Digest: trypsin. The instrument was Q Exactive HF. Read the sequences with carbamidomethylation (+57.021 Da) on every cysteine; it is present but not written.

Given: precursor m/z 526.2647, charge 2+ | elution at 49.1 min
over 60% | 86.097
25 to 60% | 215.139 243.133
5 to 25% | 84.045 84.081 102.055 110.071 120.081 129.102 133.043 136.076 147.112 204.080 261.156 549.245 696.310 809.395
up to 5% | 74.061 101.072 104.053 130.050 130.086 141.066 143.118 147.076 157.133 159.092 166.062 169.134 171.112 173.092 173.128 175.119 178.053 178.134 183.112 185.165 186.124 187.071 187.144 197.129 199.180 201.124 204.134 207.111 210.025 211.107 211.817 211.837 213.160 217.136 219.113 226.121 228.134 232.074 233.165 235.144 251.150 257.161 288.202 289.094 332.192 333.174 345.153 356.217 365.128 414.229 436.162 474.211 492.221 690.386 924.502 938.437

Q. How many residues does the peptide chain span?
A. A total of 10 residues.

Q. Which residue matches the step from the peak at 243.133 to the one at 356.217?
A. The peaks are 113.084 apart, matching leucine or isoleucine (L/I) with residue mass 113.084.

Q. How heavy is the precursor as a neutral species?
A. M = (m/z − 1.00728) × 2 = 1050.515 Da.

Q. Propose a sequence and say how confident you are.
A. IELFGCAGKG [99%]

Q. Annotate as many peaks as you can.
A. 204.134 is y2; 261.156 is y3; 332.192 is y4; 492.221 is y5; 549.245 is y6; 696.310 is y7; 809.395 is y8; 938.437 is y9; 243.133 is b2; 356.217 is b3; 186.124 is y2-18; 215.139 is a2; 204.080 is internal CA-28; 232.074 is internal CA; 257.161 is internal AGK; 289.094 is internal GCA; 365.128 is internal FGC; 436.162 is internal FGCA; 84.045 is immonium E-18; 84.081 is immonium K-17; 86.097 is immonium L/I; 102.055 is immonium E; 120.081 is immonium F; 133.043 is immonium C(cam)